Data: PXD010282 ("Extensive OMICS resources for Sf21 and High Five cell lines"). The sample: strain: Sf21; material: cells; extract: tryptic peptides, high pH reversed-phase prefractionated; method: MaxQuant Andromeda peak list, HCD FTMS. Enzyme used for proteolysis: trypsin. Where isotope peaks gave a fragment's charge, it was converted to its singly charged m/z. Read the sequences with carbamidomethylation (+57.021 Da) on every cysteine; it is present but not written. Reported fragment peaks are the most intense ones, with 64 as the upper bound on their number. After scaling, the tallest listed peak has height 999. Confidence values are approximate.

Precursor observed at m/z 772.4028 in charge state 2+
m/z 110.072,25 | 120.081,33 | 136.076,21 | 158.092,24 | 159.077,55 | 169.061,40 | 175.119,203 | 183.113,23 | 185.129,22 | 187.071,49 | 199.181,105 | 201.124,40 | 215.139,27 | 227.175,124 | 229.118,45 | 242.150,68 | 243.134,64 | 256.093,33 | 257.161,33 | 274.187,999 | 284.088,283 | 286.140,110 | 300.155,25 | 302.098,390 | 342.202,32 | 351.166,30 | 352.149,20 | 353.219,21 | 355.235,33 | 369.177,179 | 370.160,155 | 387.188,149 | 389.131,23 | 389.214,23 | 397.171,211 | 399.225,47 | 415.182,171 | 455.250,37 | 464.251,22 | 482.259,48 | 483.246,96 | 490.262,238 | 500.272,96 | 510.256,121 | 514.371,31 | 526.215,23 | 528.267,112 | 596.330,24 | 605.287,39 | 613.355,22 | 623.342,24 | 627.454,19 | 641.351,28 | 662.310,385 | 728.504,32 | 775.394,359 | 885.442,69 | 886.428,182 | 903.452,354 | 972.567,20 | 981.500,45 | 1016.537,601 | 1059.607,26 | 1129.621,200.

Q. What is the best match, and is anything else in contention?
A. EGDLLLQIGDTDVR (almost certain, 99%)

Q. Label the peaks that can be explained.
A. 158.092 y1-NH3, 159.077 a2, 169.061 b2-H2O, 175.119 y1, 187.071 b2, 199.181 int(LL-CO), 201.124 int(DL-CO), 227.175 int(LL), 229.118 int(DL), 242.150 int(LQ), 257.161 y2-NH3, 274.187 y2, 284.088 b3-H2O, 286.140 int(GDL), 302.098 b3, 342.202 int(DLL), 355.235 int(LLQ), 387.188 a4, 389.131 int(GDTD), 389.214 y3, 397.171 b4-H2O, 399.225 int(GDLL), 415.182 b4, 490.262 y4, 500.272 a5, 510.256 b5-H2O, 528.267 b5, 605.287 y5, 613.355 a6, 623.342 b6-H2O, 641.351 b6, 662.310 y6, 775.394 y7, 885.442 y8-H2O, 886.428 y8-NH3, 903.452 y8, 1016.537 y9, 1129.621 y10

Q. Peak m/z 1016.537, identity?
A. m/z 1016.537 is y9: the last 9 residues (LQIGDTDVR), charge 1+.

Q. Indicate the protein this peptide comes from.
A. Membrane-associated guanylate kinase, WW and PDZ domain-containing protein 1 isoform X1 (LOC118280745, A0A9R0DXE9, Spodoptera frugiperda), residues 422 to 435; it is shared, with other genes numbering 1.